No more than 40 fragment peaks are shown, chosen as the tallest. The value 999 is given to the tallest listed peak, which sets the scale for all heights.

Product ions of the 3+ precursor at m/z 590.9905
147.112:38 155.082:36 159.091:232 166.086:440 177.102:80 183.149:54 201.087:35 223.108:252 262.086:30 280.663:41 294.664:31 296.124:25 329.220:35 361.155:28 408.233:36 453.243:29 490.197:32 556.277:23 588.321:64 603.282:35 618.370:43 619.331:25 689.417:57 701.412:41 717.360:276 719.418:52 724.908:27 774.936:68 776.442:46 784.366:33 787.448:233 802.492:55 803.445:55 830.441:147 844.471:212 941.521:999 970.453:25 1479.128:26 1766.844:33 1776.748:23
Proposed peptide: KVTC(+57.02)VELPGPRPLTGF - almost certain, 99%
Mods: carbamidomethylation on C4 | Molecular formula: C80H131N21O22S | Calculated monoisotopic mass: 1769.9498 Da | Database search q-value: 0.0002 | Protein match: DUF4362 domain-containing protein (y62h9a.4, Q9XWT4) | Precursor neutral mass: 1769.950 Da
Assignments: 941.521 = y9+, 166.086 = y1+, 717.360 = b6+, 223.108 = y2+, 787.448 = y7+, 844.471 = y8+, 830.441 = b7+, 774.936 = b14++, 588.321 = b5+, 803.445 = b15++, 618.370 = int PGPRPL, 408.233 = int PGPR, 155.082 = int PG, 329.220 = b3+, 490.197 = int TC(+57.02)VE, 294.664 = b5++, 262.086 = int TC(+57.02), 361.155 = int VTC(+57.02), 619.331 = b11++

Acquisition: Species sampled: Caenorhabditis elegans. Conditions of this sample: material: whole worm lysate, RNA bait pulldown; time: gravid adult; medium: NGM plates with E. coli HB101. Proteins were proteolysed with trypsin. Instrument | Q Exactive. Peaks come from MaxQuant's processed lists, in which most multiply charged fragments are given as 1+.